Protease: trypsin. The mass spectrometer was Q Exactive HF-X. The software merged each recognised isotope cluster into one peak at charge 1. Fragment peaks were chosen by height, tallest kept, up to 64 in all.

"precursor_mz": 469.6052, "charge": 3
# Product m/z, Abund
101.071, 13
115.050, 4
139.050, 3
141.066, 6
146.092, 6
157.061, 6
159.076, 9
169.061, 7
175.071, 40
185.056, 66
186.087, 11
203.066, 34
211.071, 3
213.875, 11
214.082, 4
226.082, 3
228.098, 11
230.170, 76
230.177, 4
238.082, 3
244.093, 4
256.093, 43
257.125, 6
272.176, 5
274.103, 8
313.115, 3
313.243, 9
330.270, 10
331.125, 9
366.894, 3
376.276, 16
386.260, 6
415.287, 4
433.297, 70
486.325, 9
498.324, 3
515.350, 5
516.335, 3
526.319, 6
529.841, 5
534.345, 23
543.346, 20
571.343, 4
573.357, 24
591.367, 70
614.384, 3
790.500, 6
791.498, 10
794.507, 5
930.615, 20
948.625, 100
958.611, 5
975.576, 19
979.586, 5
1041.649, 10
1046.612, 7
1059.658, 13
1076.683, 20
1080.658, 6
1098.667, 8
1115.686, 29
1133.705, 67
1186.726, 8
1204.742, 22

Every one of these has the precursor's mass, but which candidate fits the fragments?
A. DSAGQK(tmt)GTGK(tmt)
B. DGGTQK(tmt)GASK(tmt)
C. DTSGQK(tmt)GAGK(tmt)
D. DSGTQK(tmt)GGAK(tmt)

Choice A, DSAGQK(tmt)GTGK(tmt). The counts of b and y ions that match are 11 for A, 6 for B, 2 for C and 3 for D.

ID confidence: 99%
Ions assigned:
376.28: y1
433.30: y2
534.35: y3
591.37: y4
948.63: y5
1076.68: y6
1133.71: y7
1204.74: y8
203.07: b2
274.10: b3
331.13: b4
415.29: y2-H2O
516.34: y3-H2O
573.36: y4-H2O
930.62: y5-H2O
1059.66: y6-NH3
529.84: y6-H2O^2
1115.69: y7-H2O
1186.73: y8-H2O
185.06: b2-H2O
256.09: b3-H2O
313.12: b4-H2O
175.07: a2
141.07: int. SA-H2O
159.08: int. SA
186.09: int. GQ
257.13: int. AGQ
486.33: int. QK(tmt)
543.35: int. GQK(tmt)
614.38: int. AGQK(tmt)
101.07: imm. Q
230.17: intact tag